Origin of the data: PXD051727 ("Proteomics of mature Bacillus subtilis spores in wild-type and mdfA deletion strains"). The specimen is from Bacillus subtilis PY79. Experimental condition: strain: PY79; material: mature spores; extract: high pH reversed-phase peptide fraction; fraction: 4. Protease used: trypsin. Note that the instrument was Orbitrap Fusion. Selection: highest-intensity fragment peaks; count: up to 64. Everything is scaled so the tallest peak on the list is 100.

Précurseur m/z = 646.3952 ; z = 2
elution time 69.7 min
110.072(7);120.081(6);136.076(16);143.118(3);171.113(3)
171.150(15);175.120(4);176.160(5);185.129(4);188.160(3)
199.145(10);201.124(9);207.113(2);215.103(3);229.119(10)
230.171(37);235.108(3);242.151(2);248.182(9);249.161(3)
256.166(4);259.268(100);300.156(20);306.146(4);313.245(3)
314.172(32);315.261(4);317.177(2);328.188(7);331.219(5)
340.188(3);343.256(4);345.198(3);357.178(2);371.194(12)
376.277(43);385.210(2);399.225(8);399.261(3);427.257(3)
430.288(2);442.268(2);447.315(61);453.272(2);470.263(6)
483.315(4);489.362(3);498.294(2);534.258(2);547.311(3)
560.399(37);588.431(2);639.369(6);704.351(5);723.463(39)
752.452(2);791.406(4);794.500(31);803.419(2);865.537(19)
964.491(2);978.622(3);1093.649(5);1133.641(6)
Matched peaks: 376.277 = y1 +K[+229.1629] | 447.315 = y2 +A | 560.399 = y3 +I | 723.463 = y4 +Y | 794.500 = y5 +A | 865.537 = y6 +A | 978.622 = y7 +L | 1093.649 = y8 +D | 199.145 = b2 +VV | 314.172 = b3 +D | 427.257 = b4 +L | 498.294 = b5 +A | 430.288 = y2-NH3 | 171.150 = a2 | 399.261 = a4 | 185.129 = internal LA | 201.124 = internal DL-CO | 207.113 = internal AY-CO | 215.103 = internal VD | 229.119 = internal DL | 235.108 = internal AY | 256.166 = internal LAA | 300.156 = internal DLA | 306.146 = internal AAY | 328.188 = internal VDL | 371.194 = internal DLAA | 399.225 = internal VDLA | 136.076 = immonium Y | 230.171 = intact tag
Hits:
1) VVDLAAYIAK[+229.1629]: near certain, 99%
Elemental formula: C58[13C]4H103N12[15N]O16 | Error: +0.6 ppm | Bonds covered: 8 of 9 | Protein match: Glyceraldehyde-3-phosphate dehydrogenase 1 (gapA, P09124) | Protein positions: 323-332 | Species: Bacillus subtilis | Order taken from the database: none